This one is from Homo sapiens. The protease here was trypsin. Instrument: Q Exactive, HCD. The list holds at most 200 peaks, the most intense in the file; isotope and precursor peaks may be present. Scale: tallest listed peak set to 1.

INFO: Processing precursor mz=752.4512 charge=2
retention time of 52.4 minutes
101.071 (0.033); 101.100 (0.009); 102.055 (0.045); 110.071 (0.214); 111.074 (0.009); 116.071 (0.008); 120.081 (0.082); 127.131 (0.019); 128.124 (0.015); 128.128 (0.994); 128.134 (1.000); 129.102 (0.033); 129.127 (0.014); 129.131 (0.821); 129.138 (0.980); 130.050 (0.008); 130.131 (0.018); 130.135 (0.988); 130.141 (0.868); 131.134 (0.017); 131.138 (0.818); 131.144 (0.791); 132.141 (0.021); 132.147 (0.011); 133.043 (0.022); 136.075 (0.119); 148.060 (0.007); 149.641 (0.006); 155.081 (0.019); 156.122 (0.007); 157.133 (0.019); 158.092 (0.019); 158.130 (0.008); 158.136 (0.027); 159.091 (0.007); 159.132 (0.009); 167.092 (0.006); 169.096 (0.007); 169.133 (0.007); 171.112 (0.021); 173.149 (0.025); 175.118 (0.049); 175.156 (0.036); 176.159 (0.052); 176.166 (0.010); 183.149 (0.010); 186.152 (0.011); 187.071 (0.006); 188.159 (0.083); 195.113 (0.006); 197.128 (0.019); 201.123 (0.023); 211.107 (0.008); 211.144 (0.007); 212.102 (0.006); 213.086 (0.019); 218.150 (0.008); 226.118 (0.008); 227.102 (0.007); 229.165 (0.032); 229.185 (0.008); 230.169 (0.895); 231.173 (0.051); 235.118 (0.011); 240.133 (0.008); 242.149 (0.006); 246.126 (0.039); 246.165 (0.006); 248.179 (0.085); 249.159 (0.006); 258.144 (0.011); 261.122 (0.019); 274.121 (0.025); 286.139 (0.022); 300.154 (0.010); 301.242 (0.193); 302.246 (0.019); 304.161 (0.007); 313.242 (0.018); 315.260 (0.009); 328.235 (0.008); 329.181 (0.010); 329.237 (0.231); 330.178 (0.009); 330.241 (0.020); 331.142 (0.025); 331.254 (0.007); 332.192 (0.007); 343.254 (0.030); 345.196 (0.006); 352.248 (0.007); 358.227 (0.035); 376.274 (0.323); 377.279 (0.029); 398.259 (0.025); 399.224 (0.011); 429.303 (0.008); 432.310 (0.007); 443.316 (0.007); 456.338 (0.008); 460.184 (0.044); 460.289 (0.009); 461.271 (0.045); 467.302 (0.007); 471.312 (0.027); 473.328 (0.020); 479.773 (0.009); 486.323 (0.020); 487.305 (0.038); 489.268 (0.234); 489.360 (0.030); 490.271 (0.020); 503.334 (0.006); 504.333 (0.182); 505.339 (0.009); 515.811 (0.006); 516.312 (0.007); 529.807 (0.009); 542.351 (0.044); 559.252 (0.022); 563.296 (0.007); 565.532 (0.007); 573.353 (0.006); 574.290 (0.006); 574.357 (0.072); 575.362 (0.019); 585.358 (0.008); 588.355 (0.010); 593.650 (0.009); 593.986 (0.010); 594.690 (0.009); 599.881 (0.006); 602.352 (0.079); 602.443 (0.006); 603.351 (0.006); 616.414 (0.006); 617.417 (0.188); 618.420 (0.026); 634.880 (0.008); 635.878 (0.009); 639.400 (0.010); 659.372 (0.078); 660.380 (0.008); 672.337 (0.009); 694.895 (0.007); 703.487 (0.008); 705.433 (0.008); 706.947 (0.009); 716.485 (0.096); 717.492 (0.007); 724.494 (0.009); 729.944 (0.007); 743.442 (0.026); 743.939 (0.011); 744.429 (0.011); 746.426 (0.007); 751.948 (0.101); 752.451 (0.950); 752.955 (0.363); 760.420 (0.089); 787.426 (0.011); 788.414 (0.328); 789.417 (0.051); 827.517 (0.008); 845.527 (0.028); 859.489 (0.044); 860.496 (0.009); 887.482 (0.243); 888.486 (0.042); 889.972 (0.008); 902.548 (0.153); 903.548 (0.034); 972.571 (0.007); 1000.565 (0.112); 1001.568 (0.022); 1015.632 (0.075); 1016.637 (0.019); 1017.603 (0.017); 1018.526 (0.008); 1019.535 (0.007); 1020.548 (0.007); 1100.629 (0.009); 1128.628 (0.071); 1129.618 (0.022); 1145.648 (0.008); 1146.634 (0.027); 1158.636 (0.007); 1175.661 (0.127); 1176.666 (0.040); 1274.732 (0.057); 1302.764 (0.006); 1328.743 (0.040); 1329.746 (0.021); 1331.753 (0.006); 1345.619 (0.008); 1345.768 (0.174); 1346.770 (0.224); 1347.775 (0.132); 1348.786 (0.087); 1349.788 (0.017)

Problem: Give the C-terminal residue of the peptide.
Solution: Residue: lysine (K).

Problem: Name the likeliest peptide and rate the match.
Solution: (+229.16)-VC(+57.02)LGEVLQK(+229.16)
Certainty: 0.99

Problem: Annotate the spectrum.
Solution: 128.134: reporter, 128.128: reporter, 130.135: reporter, 129.138: reporter, 752.451: prec^2+, 230.169: intact tag, 130.141: reporter, 129.131: reporter, 131.138: reporter, 131.144: reporter, 752.955: prec^2+ isotope, 788.414: b5, 376.274: y1, 887.482: b6, 489.268: b2, 329.237: b1, 301.242: a1, 617.417: y3, 504.333: y2, 902.548: y6, 1175.661: y8, 1000.565: b7, 716.485: y4, 760.420: a5, 602.352: b3, 659.372: b4, 1015.632: y7, 574.357: a3, 1128.628: b8, 231.173: intact tag isotope, 789.417: b5 isotope, 102.055: imm(E), 461.271: a2, 859.489: a6, 460.184: internal C(+57.02)LGE, 888.486: b6 isotope, 1176.666: y8 isotope, 246.126: internal C(+57.02)L-CO, 487.305: y2-NH3, 903.548: y6 isotope, 101.071: imm(Q), 377.279: y1 isotope, 845.527: y5, 618.420: y3 isotope, 743.442: prec-H2O^2+, 274.121: internal C(+57.02)L, 331.142: internal C(+57.02)LG, 286.139: internal GEV, 1001.568: b7 isotope, 133.043: imm(C(cam)), 171.112: internal LG, 132.141: reporter isotope, 490.271: b2 isotope, 330.241: b1 isotope, 486.323: y2-H2O, 575.362: a3 isotope, 127.131: reporter, 1016.637: y7 isotope, 302.246: a1 isotope, 130.131: reporter, 131.134: reporter, 128.124: reporter, 129.127: reporter, 743.939: prec-H2O^2+ isotope, 399.224: internal LGEV, 132.147: reporter isotope, 300.154: internal LGE, 1100.629: a8, 860.496: a6 isotope, 505.339: y2 isotope, 660.380: b4 isotope, 827.517: y5-H2O, 717.492: y4 isotope, 972.571: a7, 1158.636: y8-NH3, 603.351: b3 isotope, 242.149: internal LQ, 187.071: internal GE

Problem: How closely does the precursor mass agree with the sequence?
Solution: That is an error of -1.2 ppm, since the calculated m/z is 752.4521.

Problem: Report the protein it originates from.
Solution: DNA-directed RNA polymerase I subunit RPA1 (POLR1A, O95602), residues 1288 to 1296.